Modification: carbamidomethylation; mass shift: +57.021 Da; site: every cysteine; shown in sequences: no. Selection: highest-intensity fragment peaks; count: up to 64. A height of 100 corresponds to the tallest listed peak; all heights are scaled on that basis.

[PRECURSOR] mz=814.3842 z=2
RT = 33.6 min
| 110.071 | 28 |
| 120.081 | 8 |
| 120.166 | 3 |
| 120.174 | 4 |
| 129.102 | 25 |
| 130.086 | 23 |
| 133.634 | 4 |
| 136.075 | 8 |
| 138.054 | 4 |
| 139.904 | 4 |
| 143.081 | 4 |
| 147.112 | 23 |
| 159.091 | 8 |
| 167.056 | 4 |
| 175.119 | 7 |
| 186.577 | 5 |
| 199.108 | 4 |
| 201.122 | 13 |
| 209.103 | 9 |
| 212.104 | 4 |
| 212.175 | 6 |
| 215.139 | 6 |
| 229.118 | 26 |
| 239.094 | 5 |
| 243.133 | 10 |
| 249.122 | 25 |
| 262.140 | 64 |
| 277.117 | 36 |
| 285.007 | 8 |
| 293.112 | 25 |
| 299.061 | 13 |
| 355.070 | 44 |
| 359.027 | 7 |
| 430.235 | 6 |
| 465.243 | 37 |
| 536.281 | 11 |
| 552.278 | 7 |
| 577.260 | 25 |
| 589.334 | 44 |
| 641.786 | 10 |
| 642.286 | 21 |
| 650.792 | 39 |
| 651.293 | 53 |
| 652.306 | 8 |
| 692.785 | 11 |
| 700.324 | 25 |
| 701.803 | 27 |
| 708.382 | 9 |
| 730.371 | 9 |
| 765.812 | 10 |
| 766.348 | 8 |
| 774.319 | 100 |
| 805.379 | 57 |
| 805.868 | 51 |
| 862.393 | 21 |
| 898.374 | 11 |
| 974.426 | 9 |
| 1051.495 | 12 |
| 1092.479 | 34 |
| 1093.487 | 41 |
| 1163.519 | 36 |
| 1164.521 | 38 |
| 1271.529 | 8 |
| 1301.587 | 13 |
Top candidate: EVVHATEGLDWEDK
Chance of being right: 0.99
Mods: none
Chemical formula: C71H106N18O26
Calculated monoisotopic mass: 1626.7526 Da
Backbone bonds with an ion: 9 of 13
Source protein: Neurexophilin-2 (NXPH2, O95156)
Residues: 24-37
Precursor neutral mass: 1626.754 Da
Residues the ladder does not order: E1-V2, T6-E7, L9-D10, W11-E12
Fragment annotation: 110.071 -> Imm-H, 129.102 -> y1-H2O, 130.086 -> y1-NH3, 147.112 -> y1, 159.091 -> Imm-W, 201.122 -> a2, 209.103 -> internal HA, 229.118 -> b2, 262.140 -> y2, 465.243 -> b4, 536.281 -> b5, 577.260 -> y4, 641.786 -> y11-H2O^2, 642.286 -> y11-NH3^2, 650.792 -> y11^2, 651.293 -> y11^2 M+1, 700.324 -> y12^2, 805.379 -> y6, 805.868 -> parent-NH3^2, 862.393 -> y7, 1051.495 -> b10, 1092.479 -> y9, 1093.487 -> y9 M+1, 1163.519 -> y10, 1164.521 -> y10 M+1

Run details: Sampled organism(s): Homo sapiens. Protease used: trypsin. For these spectra the fragmentation method was HCD.